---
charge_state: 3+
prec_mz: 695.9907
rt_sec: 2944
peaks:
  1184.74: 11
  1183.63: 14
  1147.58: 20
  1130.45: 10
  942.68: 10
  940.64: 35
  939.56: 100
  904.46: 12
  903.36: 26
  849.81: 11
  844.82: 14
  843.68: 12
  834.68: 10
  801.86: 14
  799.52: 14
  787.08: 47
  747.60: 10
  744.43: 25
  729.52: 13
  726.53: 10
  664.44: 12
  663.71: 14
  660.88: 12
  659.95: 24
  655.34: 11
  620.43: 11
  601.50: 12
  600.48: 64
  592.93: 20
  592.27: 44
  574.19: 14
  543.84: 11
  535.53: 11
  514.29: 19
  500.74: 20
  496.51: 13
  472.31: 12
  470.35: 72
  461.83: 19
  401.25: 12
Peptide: SQANLDNC(+57.02)PFPNQPDLQK (confidence 90%)
Formula: C88H136N26O31S; Calculated mass: 2084.9586 Da; Backbone bonds with an ion: 8 of 17; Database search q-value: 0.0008
Annotated peaks: 600.48 -> y5, 939.56 -> y8, 470.35 -> y8^2, 543.84 -> y9^2, 1183.63 -> y10, 592.27 -> y10^2, 729.52 -> y12^2, 787.08 -> y13^2, 843.68 -> y14^2, 401.25 -> b4, 514.29 -> b5, 903.36 -> b8, 500.74 -> b9^2, 1147.58 -> b10, 574.19 -> b10^2, 849.81 -> b15^2, 601.50 -> y5 M+1, 904.46 -> b8 M+1, 940.64 -> y8 M+1, 1184.74 -> y10 M+1

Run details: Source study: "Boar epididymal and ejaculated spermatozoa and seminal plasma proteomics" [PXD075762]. Sample origin: Sus scrofa domesticus. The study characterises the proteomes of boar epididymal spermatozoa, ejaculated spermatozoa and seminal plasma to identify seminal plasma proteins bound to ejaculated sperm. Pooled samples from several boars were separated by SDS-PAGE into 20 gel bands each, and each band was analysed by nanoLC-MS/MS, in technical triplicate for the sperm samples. Sample conditions: strain: Pietrain; material: epididymal spermatozoa; health: mature fertile; fraction: gel band 18; extract: SDS extraction, SDS-PAGE in-gel tryptic digest. Digest: trypsin. The measurements used LTQ Orbitrap Velos as the mass spectrometer and CID for fragmentation. Fragment m/z values are accurate only to about 0.5.